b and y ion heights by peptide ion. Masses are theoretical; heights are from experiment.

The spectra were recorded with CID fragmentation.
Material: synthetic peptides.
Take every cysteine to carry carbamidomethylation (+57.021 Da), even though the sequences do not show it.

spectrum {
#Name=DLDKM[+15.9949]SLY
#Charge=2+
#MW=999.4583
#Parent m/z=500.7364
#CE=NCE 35
Peak m/z | height | annotation
:-: | :-: | :-:
819.392 | 999 | b7
182.081 | 450 | y1
772.355 | 430 | y6
410.199 | 150 | b7(2+)
229.118 | 140 | b2
706.308 | 100 | b6
657.328 | 80 | y5
344.145 | 60 | b3
295.165 | 40 | y2
472.240 | 40 | b4
443.223 | 30 | y7(2+)
619.276 | 30 | b5
353.657 | 20 | b6(2+)
382.197 | 20 | y3
529.233 | 20 | y4
}

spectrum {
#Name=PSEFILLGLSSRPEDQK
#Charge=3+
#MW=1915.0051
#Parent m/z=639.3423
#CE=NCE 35
Peak m/z | height | annotation
:-: | :-: | :-:
866.467 | 999 | y15(2+)
909.983 | 719 | y16(2+)
821.428 | 579 | b15(2+)
671.870 | 480 | y12(2+)
728.412 | 360 | y13(2+)
558.786 | 310 | y10(2+)
801.946 | 310 | y14(2+)
615.328 | 260 | y11(2+)
275.171 | 160 | y2
800.455 | 150 | b7
857.477 | 150 | b8
616.294 | 140 | y5
574.287 | 110 | b5
461.203 | 100 | b4
687.371 | 90 | b6
1300.726 | 70 | b12
314.135 | 60 | b3
530.275 | 60 | y9(2+)
772.395 | 50 | y6
970.561 | 50 | b9
390.198 | 40 | y3
763.914 | 40 | b14(2+)
859.427 | 40 | y7
946.459 | 40 | y8
1116.564 | 40 | y10
430.217 | 30 | y7(2+)
473.733 | 30 | y8(2+)
185.092 | 20 | b2
519.241 | 20 | y4
885.457 | 20 | b16(2+)
1057.593 | 20 | b10
650.867 | 10 | b12(2+)
699.393 | 10 | b13(2+)
1059.543 | 10 | y9
}

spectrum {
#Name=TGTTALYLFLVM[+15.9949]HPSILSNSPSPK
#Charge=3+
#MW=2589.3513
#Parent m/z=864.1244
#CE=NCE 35
Peak m/z | height | annotation
:-: | :-: | :-:
1023.540 | 999 | y18(2+)
1080.082 | 829 | y19(2+)
942.008 | 490 | y17(2+)
885.466 | 430 | y16(2+)
755.390 | 390 | y14(2+)
1115.601 | 320 | y20(2+)
811.932 | 210 | y15(2+)
1166.125 | 200 | y21(2+)
1081.593 | 180 | b10
821.440 | 170 | b8
1174.104 | 170 | b22(2+)
705.856 | 150 | y13(2+)
632.338 | 110 | y12(2+)
716.357 | 100 | y7
829.441 | 90 | y8
942.525 | 70 | y9
968.509 | 70 | b9
1126.610 | 70 | y11
545.293 | 50 | b6
708.356 | 50 | b7
732.881 | 50 | b13(2+)
824.924 | 50 | b15(2+)
1327.697 | 50 | b12
331.198 | 40 | y3
515.282 | 40 | y5
781.408 | 40 | b14(2+)
1029.557 | 40 | y10
1082.061 | 40 | b20(2+)
1180.661 | 40 | b11
1216.648 | 40 | y22(2+)
432.209 | 30 | b5
629.325 | 30 | y6
1263.669 | 30 | y12
428.250 | 20 | y4
563.809 | 20 | y11(2+)
1222.630 | 20 | b23(2+)
1245.159 | 20 | y23(2+)
1410.705 | 20 | y13
358.682 | 10 | y7(2+)
361.172 | 10 | b4
881.466 | 10 | b16(2+)
981.524 | 10 | b18(2+)
1130.588 | 10 | b21(2+)
1464.755 | 10 | b13
}